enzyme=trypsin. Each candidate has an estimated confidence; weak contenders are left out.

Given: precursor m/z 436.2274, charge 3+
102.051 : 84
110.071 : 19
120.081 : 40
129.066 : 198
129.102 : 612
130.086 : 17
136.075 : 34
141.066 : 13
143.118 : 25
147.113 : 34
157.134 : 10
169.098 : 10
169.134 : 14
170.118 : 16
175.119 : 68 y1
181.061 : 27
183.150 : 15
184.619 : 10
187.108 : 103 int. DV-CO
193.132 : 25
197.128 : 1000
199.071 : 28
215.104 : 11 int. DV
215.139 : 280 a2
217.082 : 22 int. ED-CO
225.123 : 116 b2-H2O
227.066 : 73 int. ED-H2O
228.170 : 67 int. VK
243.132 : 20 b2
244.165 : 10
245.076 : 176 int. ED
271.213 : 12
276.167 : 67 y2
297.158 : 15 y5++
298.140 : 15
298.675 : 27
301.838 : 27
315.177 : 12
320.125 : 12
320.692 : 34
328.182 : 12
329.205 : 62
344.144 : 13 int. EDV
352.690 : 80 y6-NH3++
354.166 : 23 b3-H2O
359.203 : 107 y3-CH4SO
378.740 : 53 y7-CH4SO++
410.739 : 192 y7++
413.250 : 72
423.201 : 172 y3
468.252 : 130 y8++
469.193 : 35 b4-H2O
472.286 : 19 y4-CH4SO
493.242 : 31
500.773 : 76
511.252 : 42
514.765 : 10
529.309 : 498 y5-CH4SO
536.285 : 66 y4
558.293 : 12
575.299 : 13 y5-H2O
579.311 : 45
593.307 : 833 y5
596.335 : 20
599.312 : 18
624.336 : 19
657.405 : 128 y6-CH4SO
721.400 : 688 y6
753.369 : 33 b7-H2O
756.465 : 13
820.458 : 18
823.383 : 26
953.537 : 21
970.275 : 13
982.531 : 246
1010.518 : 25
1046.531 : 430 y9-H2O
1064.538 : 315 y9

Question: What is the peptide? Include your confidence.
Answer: EIEDVKGIM[+15.9949]TR [99%]